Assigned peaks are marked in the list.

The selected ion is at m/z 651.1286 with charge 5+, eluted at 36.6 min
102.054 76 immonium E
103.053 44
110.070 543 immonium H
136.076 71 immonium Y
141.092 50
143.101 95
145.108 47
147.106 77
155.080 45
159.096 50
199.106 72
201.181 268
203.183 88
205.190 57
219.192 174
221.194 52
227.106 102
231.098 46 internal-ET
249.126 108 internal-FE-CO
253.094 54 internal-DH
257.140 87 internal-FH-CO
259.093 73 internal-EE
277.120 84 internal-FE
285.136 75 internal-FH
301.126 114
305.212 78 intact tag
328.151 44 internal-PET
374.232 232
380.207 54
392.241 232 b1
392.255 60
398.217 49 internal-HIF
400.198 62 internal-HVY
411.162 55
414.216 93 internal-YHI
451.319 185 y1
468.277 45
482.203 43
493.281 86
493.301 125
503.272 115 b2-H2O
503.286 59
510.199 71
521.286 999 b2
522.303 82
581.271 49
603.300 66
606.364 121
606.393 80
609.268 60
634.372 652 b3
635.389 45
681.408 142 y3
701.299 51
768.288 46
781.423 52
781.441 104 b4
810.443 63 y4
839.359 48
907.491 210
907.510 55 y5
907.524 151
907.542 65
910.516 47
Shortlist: {"(itraq8)-SELFEEAGEDHVYHIFHPETEK(itraq8)": "90%"}
PTMs: an iTRAQ 8-plex tag on the N-terminus and an iTRAQ 8-plex tag on K22 | Calculated monoisotopic mass: 3250.6032 Da | Precursor error: +1.0 ppm | Intensity explained: 55% | Bonds covered: 8 of 21 | Measured neutral mass: 3250.607 Da

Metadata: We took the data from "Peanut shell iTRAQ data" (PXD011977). Sample: Arachis hypogaea. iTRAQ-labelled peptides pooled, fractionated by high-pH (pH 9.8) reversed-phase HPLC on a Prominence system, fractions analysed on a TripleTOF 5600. Recorded for this sample: run type: fraction series; material: shell; extract: high-pH reversed-phase peptide fraction; itraq channels: mixed treatment conditions. Enzyme used for proteolysis: trypsin. The data come from TripleTOF 5600.